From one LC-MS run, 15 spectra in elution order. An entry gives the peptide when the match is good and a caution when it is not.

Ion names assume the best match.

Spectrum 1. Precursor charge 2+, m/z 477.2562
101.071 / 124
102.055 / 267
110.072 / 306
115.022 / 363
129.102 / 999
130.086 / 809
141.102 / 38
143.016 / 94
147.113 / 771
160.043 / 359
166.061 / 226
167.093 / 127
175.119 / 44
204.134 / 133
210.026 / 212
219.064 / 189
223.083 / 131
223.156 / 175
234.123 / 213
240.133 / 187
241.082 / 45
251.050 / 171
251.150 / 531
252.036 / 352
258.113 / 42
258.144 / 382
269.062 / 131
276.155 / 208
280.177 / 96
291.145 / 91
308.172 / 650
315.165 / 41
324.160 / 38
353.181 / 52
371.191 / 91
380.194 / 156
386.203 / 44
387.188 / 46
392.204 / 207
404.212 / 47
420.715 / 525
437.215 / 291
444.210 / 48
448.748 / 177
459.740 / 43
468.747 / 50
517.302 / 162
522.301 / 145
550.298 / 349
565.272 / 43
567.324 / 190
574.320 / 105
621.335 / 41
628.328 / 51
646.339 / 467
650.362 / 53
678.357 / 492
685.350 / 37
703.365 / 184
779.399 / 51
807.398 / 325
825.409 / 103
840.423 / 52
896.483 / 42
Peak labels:
| m/z | ion |
|---|---|
| 147.113 | y1 |
| 276.155 | y2 |
| 404.212 | y3 |
| 517.302 | y4 |
| 646.339 | y5 |
| 840.423 | y6 |
| 420.715 | y6 2+ |
| 308.172 | b2 |
| 437.215 | b3 |
| 550.298 | b4 |
| 678.357 | b5 |
| 807.398 | b6 |
| 129.102 | y1-H2O |
| 130.086 | y1-NH3 |
| 258.144 | y2-H2O |
| 386.203 | y3-H2O |
| 387.188 | y3-NH3 |
| 628.328 | y5-H2O |
| 315.165 | y5-NH3 2+ |
| 280.177 | a2 |
| 522.301 | a4 |
| 650.362 | a5 |
| 779.399 | a6 |
| 468.747 | precursor-NH3 2+ |
| 353.181 | internal-ELQ-H2O |
| 371.191 | internal-ELQ |
| 565.272 | internal-H[Carbamidomethyl]ELQ |
| 101.071 | Q immonium |
| 102.055 | E immonium |
| 110.072 | H immonium |
Proposed peptides:
- LH[Carbamidomethyl]ELQEK (fair, 70%)

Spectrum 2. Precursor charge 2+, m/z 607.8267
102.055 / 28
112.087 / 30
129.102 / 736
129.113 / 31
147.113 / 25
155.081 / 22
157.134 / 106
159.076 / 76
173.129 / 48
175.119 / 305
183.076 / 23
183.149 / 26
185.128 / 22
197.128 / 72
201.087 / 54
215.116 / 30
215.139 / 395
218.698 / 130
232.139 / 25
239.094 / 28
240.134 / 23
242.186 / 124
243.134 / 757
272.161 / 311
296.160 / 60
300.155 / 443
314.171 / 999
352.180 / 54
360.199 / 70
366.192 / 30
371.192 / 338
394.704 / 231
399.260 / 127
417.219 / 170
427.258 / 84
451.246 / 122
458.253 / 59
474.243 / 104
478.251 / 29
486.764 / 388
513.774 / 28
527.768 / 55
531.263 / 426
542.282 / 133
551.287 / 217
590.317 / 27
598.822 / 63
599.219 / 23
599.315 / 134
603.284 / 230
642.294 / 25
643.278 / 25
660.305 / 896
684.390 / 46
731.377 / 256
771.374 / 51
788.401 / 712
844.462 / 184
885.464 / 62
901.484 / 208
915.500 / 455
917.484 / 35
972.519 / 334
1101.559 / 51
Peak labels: no ion series assigned
Proposed peptides: unknown

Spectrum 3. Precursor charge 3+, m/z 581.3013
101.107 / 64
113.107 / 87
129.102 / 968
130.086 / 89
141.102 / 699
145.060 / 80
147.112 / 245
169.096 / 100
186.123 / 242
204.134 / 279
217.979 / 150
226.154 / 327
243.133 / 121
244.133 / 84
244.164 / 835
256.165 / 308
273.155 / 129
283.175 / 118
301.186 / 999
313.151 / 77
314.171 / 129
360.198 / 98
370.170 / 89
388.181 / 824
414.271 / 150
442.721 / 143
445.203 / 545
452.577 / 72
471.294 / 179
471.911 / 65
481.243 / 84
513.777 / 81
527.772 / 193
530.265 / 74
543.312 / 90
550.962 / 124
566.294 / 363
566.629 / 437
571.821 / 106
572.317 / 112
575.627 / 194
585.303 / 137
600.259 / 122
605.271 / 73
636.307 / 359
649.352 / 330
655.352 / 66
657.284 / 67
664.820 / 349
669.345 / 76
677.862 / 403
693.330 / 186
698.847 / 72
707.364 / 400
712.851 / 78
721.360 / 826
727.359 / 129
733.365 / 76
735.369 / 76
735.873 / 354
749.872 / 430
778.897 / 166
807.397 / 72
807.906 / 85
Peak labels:
| m/z | ion |
|---|---|
| 147.112 | y1 |
| 244.164 | y2 |
| 414.271 | y4 |
| 571.821 | y9 2+ |
| 677.862 | y11 2+ |
| 735.369 | y12 2+ |
| 145.060 | b2 |
| 273.155 | b3 |
| 388.181 | b4 |
| 600.259 | b6 |
| 530.265 | b9 2+ |
| 664.820 | b11 2+ |
| 693.330 | b12 2+ |
| 749.872 | b13 2+ |
| 129.102 | y1-H2O |
| 130.086 | y1-NH3 |
| 226.154 | y2-H2O |
| 669.345 | y11-NH3 2+ |
| 370.170 | b4-H2O |
| 575.627 | precursor-NH3 3+ |
| 101.107 | K immonium |
| 572.317 | y9 2+ iso1 |
Proposed peptides:
- SGKDPDRFRPD[Carbamidomethyl]GLPK (speculative, 25%)
- SGKDPD[Carbamidomethyl]RFRPDGLPK (speculative, 5%)
Positional isomers that this scan does not fully resolve.

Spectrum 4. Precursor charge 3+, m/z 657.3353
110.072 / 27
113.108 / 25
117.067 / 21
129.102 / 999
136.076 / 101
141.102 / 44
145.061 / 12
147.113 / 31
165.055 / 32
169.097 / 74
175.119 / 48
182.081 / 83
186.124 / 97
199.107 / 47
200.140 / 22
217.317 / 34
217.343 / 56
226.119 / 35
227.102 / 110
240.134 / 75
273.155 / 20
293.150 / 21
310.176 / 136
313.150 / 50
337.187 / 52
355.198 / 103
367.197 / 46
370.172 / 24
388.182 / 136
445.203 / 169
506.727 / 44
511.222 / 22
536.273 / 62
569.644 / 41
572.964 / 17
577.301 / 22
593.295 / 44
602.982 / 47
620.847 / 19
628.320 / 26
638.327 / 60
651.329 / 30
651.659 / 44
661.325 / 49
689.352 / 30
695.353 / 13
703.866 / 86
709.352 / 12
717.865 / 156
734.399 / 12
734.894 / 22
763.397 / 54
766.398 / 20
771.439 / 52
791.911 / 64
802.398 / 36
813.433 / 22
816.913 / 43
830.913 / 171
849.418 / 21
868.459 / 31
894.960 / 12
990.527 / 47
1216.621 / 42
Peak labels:
| m/z | ion |
|---|---|
| 182.081 | y1 |
| 310.176 | y2 |
| 536.273 | y4 |
| 791.911 | y13 2+ |
| 849.418 | y14 2+ |
| 628.320 | y16 3+ |
| 145.061 | b2 |
| 273.155 | b3 |
| 388.182 | b4 |
| 661.325 | b12 2+ |
| 717.865 | b13 2+ |
| 766.398 | b14 2+ |
| 830.913 | b15 2+ |
| 894.960 | b16 2+ |
| 293.150 | y2-NH3 |
| 689.352 | y6-NH3 |
| 370.172 | b4-H2O |
| 709.352 | b13-NH3 2+ |
| 117.067 | a2 |
| 651.329 | precursor-H2O 3+ |
| 651.659 | precursor-NH3 3+ |
| 226.119 | internal-PAG |
| 337.187 | internal-PEK-H2O |
| 355.198 | internal-PEK |
| 110.072 | H immonium |
| 136.076 | Y immonium |
Proposed peptides:
- SGKDPNH[Carbamidomethyl]FRPAGLPEKY (tentative, 60%)

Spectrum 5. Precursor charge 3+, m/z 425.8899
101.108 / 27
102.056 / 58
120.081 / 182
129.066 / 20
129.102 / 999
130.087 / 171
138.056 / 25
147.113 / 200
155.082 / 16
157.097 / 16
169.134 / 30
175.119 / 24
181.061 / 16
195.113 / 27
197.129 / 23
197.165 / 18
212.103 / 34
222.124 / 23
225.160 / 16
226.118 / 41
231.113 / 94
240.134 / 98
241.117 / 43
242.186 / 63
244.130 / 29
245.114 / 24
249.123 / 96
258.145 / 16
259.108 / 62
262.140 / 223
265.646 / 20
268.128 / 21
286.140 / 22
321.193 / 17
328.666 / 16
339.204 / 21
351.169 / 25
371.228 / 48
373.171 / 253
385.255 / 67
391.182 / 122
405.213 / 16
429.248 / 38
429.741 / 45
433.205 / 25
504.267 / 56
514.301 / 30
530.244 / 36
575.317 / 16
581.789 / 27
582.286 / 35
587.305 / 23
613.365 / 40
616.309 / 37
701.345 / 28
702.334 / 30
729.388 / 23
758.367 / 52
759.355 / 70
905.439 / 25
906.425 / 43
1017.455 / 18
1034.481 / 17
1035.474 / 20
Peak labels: no ion series assigned
Proposed peptides: unidentified

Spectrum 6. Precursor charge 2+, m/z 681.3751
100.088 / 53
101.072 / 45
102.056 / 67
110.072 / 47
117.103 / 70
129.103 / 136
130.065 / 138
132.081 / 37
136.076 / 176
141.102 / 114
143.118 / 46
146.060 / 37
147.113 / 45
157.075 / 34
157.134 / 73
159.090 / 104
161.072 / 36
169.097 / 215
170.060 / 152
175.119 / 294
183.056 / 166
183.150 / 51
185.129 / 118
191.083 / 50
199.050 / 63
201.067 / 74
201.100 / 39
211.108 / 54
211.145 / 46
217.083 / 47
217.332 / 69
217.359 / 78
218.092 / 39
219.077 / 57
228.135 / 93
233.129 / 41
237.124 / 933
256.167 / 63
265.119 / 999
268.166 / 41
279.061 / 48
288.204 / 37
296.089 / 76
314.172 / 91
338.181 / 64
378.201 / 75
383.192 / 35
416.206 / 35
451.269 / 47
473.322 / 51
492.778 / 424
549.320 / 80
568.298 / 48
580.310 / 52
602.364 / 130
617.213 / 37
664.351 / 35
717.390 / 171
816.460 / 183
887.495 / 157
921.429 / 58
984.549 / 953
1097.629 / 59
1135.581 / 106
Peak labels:
| m/z | ion |
|---|---|
| 175.119 | y1 |
| 288.204 | y2 |
| 473.322 | y3 |
| 602.364 | y4 |
| 717.390 | y5 |
| 816.460 | y6 |
| 887.495 | y7 |
| 984.549 | y8 |
| 492.778 | y8 2+ |
| 1097.629 | y9 |
| 549.320 | y9 2+ |
| 265.119 | b2 |
| 378.201 | b3 |
| 237.124 | a2 |
| 141.102 | internal-PA-CO |
| 169.097 | internal-PA |
| 183.150 | internal-LP-CO |
| 211.145 | internal-LP |
| 268.166 | internal-PAV |
| 383.192 | internal-PAVD |
| 102.056 | E immonium |
| 136.076 | Y immonium |
Proposed peptides:
- TYLPAVDEK[Carbamidomethyl]LR (fair, 70%)

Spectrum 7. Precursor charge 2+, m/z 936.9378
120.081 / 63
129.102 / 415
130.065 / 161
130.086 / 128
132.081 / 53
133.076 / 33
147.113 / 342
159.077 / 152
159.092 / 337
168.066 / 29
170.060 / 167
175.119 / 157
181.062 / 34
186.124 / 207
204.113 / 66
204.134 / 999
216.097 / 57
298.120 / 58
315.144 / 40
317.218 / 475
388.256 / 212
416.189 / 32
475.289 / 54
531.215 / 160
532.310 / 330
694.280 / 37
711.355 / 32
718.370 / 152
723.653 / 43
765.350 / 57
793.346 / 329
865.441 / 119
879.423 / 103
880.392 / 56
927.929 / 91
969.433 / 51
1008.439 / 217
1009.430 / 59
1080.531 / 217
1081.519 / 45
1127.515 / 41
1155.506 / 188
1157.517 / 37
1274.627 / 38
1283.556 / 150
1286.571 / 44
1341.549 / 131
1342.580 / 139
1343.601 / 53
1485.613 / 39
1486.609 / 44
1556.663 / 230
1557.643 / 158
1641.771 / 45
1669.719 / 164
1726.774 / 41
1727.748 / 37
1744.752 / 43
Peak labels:
| m/z | ion |
|---|---|
| 147.113 | y1 |
| 204.134 | y2 |
| 317.218 | y3 |
| 388.256 | y4 |
| 475.289 | y5 |
| 532.310 | y6 |
| 718.370 | y7 |
| 865.441 | y8 |
| 1080.531 | y10 |
| 879.423 | y16 2+ |
| 416.189 | b4 |
| 531.215 | b5 |
| 694.280 | b6 |
| 793.346 | b7 |
| 1008.439 | b9 |
| 1155.506 | b10 |
| 1485.613 | b13 |
| 1556.663 | b14 |
| 1726.774 | b16 |
| 129.102 | y1-H2O |
| 130.086 | y1-NH3 |
| 186.124 | y2-H2O |
| 765.350 | a7 |
| 1127.515 | a10 |
| 927.929 | precursor-H2O 2+ |
| 159.077 | internal-SA |
| 216.097 | internal-SQ |
| 120.081 | F immonium |
| 1486.609 | b13 iso1 |
Proposed peptides:
- DSGRDYVSQFE[Carbamidomethyl]GSALGK (fair, 75%)

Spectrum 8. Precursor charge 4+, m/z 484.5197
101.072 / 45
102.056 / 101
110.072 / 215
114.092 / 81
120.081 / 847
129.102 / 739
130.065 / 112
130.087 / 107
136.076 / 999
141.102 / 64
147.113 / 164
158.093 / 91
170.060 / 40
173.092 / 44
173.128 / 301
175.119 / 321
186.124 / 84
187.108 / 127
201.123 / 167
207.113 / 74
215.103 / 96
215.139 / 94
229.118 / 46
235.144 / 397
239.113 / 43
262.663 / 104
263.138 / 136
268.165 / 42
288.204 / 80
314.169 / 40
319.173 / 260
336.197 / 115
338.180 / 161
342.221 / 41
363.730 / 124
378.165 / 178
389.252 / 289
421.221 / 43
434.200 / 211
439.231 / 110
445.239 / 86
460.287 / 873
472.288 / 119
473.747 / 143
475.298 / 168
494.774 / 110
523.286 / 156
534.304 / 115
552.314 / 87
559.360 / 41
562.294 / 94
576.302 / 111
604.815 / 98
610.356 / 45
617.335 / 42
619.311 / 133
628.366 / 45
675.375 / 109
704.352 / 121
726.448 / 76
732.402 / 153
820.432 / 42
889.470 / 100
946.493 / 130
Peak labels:
| m/z | ion |
|---|---|
| 175.119 | y1 |
| 319.173 | y3 |
| 434.200 | y4 |
| 619.311 | y5 |
| 207.113 | y5 3+ |
| 732.402 | y6 |
| 946.493 | y8 |
| 473.747 | y8 2+ |
| 523.286 | y9 2+ |
| 604.815 | y10 2+ |
| 628.366 | b6 |
| 158.093 | y1-NH3 |
| 610.356 | b6-H2O |
| 314.169 | internal-VDV |
| 378.165 | internal-YVD |
| 136.076 | Y immonium |
Proposed peptides:
- VKDLATVYVDVLK[Carbamidomethyl]DSGR (tentative, 60%)
- VKDLATVYVD[Carbamidomethyl]VLKDSGR (speculative, 10%)
Positional isomers that this scan does not fully resolve.

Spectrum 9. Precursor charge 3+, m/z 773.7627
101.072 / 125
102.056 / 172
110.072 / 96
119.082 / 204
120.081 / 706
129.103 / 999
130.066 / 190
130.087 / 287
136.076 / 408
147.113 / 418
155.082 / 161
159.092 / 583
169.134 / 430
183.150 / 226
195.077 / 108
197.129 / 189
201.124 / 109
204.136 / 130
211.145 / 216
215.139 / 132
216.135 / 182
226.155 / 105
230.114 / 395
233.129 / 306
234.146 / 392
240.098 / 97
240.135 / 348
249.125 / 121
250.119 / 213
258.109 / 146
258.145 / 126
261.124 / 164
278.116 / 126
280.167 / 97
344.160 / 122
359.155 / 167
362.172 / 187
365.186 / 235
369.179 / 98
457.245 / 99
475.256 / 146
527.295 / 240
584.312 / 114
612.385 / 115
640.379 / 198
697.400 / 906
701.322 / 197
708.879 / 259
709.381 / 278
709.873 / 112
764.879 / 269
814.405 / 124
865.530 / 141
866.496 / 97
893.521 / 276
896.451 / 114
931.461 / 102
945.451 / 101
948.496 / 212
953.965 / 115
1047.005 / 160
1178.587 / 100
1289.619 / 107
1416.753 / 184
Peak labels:
| m/z | ion |
|---|---|
| 147.113 | y1 |
| 1416.753 | y11 |
| 708.879 | y11 2+ |
| 211.145 | b2 |
| 475.256 | b4 |
| 129.103 | y1-H2O |
| 130.087 | y1-NH3 |
| 258.145 | y2-H2O |
| 457.245 | b4-H2O |
| 183.150 | a2 |
| 344.160 | internal-PYT-H2O |
| 362.172 | internal-PYT |
| 102.056 | E immonium |
| 120.081 | F immonium |
| 136.076 | Y immonium |
| 159.092 | W immonium |
| 709.381 | y11 2+ iso1 |
Proposed peptides:
- LPYTIITTPPLK[Carbamidomethyl]DFSLWEK (speculative, 25%)
- LPYTIITTPPLKD[Carbamidomethyl]FSLWEK (speculative, 10%)
Positional isomers that this scan does not fully resolve.

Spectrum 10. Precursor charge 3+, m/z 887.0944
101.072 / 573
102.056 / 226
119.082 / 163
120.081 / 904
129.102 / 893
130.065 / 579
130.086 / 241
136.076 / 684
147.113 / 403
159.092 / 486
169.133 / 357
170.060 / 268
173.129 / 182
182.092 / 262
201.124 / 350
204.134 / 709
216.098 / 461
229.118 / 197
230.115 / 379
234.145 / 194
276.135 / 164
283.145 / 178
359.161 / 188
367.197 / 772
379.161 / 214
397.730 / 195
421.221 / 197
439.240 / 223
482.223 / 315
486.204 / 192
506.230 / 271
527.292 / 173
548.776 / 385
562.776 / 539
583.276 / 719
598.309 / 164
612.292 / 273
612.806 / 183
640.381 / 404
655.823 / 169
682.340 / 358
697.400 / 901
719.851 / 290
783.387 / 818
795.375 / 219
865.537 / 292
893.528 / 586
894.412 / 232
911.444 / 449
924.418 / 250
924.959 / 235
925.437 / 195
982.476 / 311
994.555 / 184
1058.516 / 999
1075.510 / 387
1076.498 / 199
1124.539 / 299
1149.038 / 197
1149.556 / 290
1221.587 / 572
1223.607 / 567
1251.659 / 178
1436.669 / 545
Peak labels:
| m/z | ion |
|---|---|
| 147.113 | y1 |
| 204.134 | y2 |
| 367.197 | y3 |
| 482.223 | y4 |
| 583.276 | y5 |
| 682.340 | y6 |
| 783.387 | y7 |
| 911.444 | y8 |
| 1058.516 | y9 |
| 1221.587 | y10 |
| 1436.669 | y12 |
| 982.476 | y17 2+ |
| 795.375 | b7 |
| 924.418 | b8 |
| 506.230 | b9 2+ |
| 1124.539 | b10 |
| 562.776 | b10 2+ |
| 1223.607 | b11 |
| 655.823 | b12 2+ |
| 719.851 | b13 2+ |
| 129.102 | y1-H2O |
| 130.086 | y1-NH3 |
| 894.412 | y8-NH3 |
| 182.092 | b2-H2O |
| 421.221 | b4-H2O |
| 101.072 | a1 |
| 173.129 | internal-SL-CO |
| 201.124 | internal-SL |
| 216.098 | internal-SQ |
| 229.118 | internal-VE |
| 230.115 | internal-QT |
| 276.135 | internal-FQ |
| 379.161 | internal-SQY |
| 486.204 | internal-PC[Carbamidomethyl]VE |
| 102.056 | E immonium |
| 120.081 | F immonium |
| 136.076 | Y immonium |
Proposed peptides:
- QAKE[Dehydrated]PC[Carbamidomethyl]VESLVSQYFQTVTDYGK (fair, 70%)
- QAKEPC[Carbamidomethyl]VE[Dehydrated]SLVSQYFQTVTDYGK (speculative, 10%)
Positional isomers that this scan does not fully resolve.

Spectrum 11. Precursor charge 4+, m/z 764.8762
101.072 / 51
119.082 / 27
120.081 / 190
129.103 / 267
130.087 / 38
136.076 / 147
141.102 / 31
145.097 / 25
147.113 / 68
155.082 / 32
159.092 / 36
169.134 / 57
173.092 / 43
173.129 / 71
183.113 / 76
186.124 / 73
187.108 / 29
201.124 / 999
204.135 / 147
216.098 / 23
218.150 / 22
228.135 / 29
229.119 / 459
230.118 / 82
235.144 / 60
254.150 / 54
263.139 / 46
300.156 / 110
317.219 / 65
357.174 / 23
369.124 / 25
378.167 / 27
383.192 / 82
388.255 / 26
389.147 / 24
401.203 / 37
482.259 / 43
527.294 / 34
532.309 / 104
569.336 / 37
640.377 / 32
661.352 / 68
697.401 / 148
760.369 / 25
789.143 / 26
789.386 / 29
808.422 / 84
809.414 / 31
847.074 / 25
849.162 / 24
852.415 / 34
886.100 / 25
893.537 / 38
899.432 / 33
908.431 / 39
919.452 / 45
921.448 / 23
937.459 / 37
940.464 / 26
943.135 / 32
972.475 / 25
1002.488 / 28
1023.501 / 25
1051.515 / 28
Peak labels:
| m/z | ion |
|---|---|
| 147.113 | y1 |
| 204.135 | y2 |
| 317.219 | y3 |
| 388.255 | y4 |
| 532.309 | y6 |
| 661.352 | y7 |
| 808.422 | y8 |
| 908.431 | y17 2+ |
| 972.475 | y18 2+ |
| 886.100 | y24 3+ |
| 229.119 | b2 |
| 300.156 | b3 |
| 401.203 | b4 |
| 129.103 | y1-H2O |
| 130.087 | y1-NH3 |
| 186.124 | y2-H2O |
| 187.108 | y2-NH3 |
| 919.452 | y9-NH3 |
| 899.432 | y17-H2O 2+ |
| 383.192 | b4-H2O |
| 482.259 | b5-H2O |
| 201.124 | a2 |
| 760.369 | precursor-H2O 4+ |
| 145.097 | internal-AT-CO |
| 155.082 | internal-AT-H2O |
| 173.092 | internal-AT |
| 216.098 | internal-SQ |
| 235.144 | internal-VY-CO |
| 263.139 | internal-VY |
| 378.167 | internal-DYV |
| 101.072 | Q immonium |
| 120.081 | F immonium |
| 136.076 | Y immonium |
Proposed peptides:
- DLATVYVDVLKDSGRDYVSQFEGSALGK, carrying an aluminium ion in place of three protons (+23.958 Da) at an undetermined site (tentative, 40%)

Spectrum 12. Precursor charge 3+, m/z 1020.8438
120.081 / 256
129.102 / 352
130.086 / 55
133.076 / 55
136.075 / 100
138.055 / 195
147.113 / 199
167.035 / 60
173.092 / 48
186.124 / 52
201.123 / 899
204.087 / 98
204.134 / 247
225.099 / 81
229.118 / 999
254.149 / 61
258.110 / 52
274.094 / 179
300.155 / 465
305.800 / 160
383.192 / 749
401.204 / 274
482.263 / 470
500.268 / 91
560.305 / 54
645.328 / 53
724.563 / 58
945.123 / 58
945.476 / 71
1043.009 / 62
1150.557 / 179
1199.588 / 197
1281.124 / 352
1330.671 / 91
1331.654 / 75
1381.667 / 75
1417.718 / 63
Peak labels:
| m/z | ion |
|---|---|
| 147.113 | y1 |
| 204.134 | y2 |
| 560.305 | y6 |
| 1150.557 | y11 |
| 1043.009 | y19 2+ |
| 1199.588 | y22 2+ |
| 1281.124 | y23 2+ |
| 1330.671 | y24 2+ |
| 229.118 | b2 |
| 300.155 | b3 |
| 401.204 | b4 |
| 500.268 | b5 |
| 129.102 | y1-H2O |
| 130.086 | y1-NH3 |
| 186.124 | y2-H2O |
| 383.192 | b4-H2O |
| 482.263 | b5-H2O |
| 645.328 | b6-H2O |
| 201.123 | a2 |
| 173.092 | internal-AT |
| 120.081 | F immonium |
| 136.075 | Y immonium |
Proposed peptides:
- DLATVYVDVLKDSGRDYVSQFEGS[Formyl]ALGK (speculative, 35%)

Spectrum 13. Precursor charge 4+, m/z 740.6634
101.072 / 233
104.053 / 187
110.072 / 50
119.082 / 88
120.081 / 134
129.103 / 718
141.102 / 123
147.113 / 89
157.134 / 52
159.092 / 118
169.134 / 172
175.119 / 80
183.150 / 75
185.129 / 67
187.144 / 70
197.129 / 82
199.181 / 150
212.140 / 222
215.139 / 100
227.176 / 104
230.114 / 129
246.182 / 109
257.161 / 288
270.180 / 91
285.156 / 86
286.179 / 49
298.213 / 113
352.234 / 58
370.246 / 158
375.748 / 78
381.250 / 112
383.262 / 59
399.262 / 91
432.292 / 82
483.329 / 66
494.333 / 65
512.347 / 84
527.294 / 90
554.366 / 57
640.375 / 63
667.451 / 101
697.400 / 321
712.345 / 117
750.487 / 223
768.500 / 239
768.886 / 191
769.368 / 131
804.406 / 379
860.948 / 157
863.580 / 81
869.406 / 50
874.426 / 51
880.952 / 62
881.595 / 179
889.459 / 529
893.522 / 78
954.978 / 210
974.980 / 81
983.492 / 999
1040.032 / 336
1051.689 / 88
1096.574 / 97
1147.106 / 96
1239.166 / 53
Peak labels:
| m/z | ion |
|---|---|
| 175.119 | y1 |
| 869.406 | y7 |
| 712.345 | y11 2+ |
| 768.886 | y12 2+ |
| 804.406 | y13 2+ |
| 860.948 | y14 2+ |
| 889.459 | y15 2+ |
| 954.978 | y16 2+ |
| 983.492 | y17 2+ |
| 1040.032 | y18 2+ |
| 1096.574 | y19 2+ |
| 1147.106 | y20 2+ |
| 1239.166 | y22 2+ |
| 257.161 | b2 |
| 370.246 | b3 |
| 483.329 | b4 |
| 554.366 | b5 |
| 667.451 | b6 |
| 768.500 | b7 |
| 1051.689 | b10 |
| 880.952 | y15-NH3 2+ |
| 974.980 | y17-NH3 2+ |
| 120.081 | b2-H2O 2+ |
| 352.234 | b3-H2O |
| 750.487 | b7-H2O |
| 375.748 | b7-H2O 2+ |
| 863.580 | b8-H2O |
| 432.292 | b8-H2O 2+ |
| 101.072 | a1 |
| 157.134 | internal-IA-CO |
| 185.129 | internal-IA |
| 187.144 | internal-LT-CO |
| 197.129 | internal-LT-H2O |
| 199.181 | internal-LI-CO |
| 215.139 | internal-LT |
| 227.176 | internal-LI |
| 230.114 | internal-QT |
| 286.179 | internal-ALT |
| 298.213 | internal-LIA |
| 399.262 | internal-IALT |
| 104.053 | M immonium |
| 110.072 | H immonium |
Proposed peptides:
- [Carbamidomethyl]-AKLIALTLLGMGLALFRNHQSSYQTR (tentative, 45%)
- AK[Carbamidomethyl]LIALTLLGMGLALFRNHQSSYQTR (speculative, 30%)
Positional isomers that this scan does not fully resolve.

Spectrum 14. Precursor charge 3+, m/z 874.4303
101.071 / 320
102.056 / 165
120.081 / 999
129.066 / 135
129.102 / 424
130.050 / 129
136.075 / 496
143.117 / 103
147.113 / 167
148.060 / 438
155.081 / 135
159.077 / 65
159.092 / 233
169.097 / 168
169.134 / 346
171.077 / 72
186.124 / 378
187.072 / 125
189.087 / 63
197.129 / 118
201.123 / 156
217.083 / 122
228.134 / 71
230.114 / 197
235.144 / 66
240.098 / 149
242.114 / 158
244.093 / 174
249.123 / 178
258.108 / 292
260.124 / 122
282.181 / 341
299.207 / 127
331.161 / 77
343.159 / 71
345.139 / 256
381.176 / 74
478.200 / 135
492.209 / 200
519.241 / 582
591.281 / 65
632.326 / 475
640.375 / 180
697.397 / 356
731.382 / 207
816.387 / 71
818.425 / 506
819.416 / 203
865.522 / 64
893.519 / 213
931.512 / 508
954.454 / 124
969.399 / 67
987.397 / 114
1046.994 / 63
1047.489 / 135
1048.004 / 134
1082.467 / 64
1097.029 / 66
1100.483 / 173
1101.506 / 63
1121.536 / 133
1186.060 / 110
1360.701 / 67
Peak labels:
| m/z | ion |
|---|---|
| 148.060 | y1 |
| 519.241 | y4 |
| 632.326 | y5 |
| 818.425 | y7 |
| 931.512 | y8 |
| 189.087 | b2 |
| 260.124 | b3 |
| 331.161 | b4 |
| 478.200 | b5 |
| 987.397 | b10 |
| 1100.483 | b11 |
| 130.050 | y1-H2O |
| 171.077 | b2-H2O |
| 242.114 | b3-H2O |
| 969.399 | b10-H2O |
| 159.077 | internal-TG |
| 187.072 | internal-GE |
| 201.123 | internal-LS |
| 217.083 | internal-TD |
| 228.134 | internal-QV |
| 244.093 | internal-DQ |
| 249.123 | internal-FT |
| 299.207 | internal-LK[Carbamidomethyl] |
| 343.159 | internal-DQV |
| 345.139 | internal-TDQ |
| 492.209 | internal-FTDQ |
| 101.071 | Q immonium |
| 102.056 | E immonium |
| 120.081 | F immonium |
| 136.075 | Y immonium |
Proposed peptides:
- STAAM[Oxidation]STYTGIFTDQVLSVLK[Carbamidomethyl]GEE (tentative, 40%)
- STAAM[Oxidation]STYTGIFTDQVLSVLKGE[Carbamidomethyl]E (speculative, 30%)
Positional isomers that this scan does not fully resolve.

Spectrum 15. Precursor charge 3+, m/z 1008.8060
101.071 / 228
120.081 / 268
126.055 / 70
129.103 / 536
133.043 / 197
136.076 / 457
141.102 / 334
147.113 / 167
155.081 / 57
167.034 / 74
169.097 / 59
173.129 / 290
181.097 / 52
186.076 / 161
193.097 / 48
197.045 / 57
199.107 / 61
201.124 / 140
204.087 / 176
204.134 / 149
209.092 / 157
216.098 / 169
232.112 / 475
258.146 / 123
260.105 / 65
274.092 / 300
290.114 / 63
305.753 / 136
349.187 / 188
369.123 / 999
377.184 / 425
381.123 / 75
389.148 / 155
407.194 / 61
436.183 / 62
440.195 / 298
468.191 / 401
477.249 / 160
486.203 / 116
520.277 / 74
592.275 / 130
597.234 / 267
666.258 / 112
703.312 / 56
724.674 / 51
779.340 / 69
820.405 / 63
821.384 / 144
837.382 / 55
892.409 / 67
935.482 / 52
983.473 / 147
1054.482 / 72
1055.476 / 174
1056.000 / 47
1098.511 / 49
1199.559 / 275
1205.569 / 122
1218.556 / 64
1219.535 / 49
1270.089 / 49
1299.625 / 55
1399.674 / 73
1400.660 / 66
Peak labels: no ion series assigned
Proposed peptides: unidentified

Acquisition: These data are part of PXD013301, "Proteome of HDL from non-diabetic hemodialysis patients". This sample is of Homo sapiens origin. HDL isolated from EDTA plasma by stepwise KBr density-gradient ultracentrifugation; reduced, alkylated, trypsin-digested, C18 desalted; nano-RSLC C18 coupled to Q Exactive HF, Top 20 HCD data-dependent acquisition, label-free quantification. Recorded for this sample: material: HDL from plasma; clinical group: hemodialysis, non-diabetic. Proteins were cut into peptides with trypsin.